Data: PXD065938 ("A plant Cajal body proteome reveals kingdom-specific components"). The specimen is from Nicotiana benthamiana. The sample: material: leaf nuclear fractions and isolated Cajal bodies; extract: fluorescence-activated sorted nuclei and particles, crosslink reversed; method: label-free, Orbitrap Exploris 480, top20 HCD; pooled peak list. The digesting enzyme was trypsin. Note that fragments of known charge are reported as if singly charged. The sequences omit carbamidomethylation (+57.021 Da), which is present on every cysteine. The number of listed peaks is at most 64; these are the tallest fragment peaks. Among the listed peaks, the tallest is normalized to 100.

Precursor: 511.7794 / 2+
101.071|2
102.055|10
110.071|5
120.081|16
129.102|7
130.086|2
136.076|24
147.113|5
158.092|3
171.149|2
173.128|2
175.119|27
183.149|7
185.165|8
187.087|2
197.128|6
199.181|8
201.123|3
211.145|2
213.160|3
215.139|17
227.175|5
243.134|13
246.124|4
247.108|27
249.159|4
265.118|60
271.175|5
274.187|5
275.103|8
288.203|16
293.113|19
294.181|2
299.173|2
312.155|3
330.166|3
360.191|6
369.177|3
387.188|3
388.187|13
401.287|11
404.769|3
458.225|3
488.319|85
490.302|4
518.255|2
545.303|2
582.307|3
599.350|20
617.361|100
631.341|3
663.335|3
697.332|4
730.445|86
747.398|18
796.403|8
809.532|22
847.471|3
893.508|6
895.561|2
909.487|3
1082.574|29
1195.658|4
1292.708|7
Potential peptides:
1. EYLESLLR - confident, 99%
Modifications: none
Theoretical neutral mass: 1021.5444 Da
Error: -0.2 ppm
Measured neutral mass: 1021.544 Da
Explained peaks: a1 (102.055) | imm(Y) (136.076) | y1-NH3 (158.092) | internal SL-CO (173.128) | y1 (175.119) | internal LL-CO (199.181) | internal SL (201.123) | internal LE-CO (215.139) | internal LL (227.175) | internal LE (243.134) | a2 (265.118) | y2-NH3 (271.175) | b2-H2O (275.103) | y2 (288.203) | b2 (293.113) | internal LES-H2O (312.155) | internal LES (330.166) | b3-H2O (388.187) | y3 (401.287) | y4 (488.319) | y5-H2O (599.350) | y5 (617.361) | y6 (730.445) | y7 (893.508)